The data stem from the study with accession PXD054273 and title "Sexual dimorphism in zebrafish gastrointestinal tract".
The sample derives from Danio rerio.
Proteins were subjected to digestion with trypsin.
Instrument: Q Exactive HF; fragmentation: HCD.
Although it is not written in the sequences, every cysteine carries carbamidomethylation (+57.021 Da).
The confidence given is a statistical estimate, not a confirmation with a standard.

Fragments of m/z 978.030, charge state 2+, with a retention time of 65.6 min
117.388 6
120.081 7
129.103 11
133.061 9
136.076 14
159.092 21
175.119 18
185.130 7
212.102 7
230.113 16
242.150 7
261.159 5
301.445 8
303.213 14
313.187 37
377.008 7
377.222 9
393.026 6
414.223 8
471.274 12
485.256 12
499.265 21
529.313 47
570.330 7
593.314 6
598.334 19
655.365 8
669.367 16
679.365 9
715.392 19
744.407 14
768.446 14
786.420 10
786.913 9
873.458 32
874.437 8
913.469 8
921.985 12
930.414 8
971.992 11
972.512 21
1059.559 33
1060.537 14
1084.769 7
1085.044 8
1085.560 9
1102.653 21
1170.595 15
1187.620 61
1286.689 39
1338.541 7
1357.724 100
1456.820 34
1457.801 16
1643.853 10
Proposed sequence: LAQWVAVQSVSAWPEKR - 99%
Molecular formula: C90H139N25O24 | Intensity explained: 62% | Order not fixed by the main ion series: L1-A2, P14-E15
Ions assigned: y12 = 1357.72; y10 = 1187.62; y4 = 529.31; y11 = 1286.69; b3 = 313.19; y9 = 1059.56; y7 = 873.46; imm W = 159.09; b4 = 499.27; y8 = 972.51; b5 = 598.33; y5 = 715.39; y1 = 175.12; b6 = 669.37; y10-NH3 = 1170.60; y2 = 303.21; b7 = 768.45; a4 = 471.27; y6 = 786.42; y12++ = 679.37; b2 = 185.13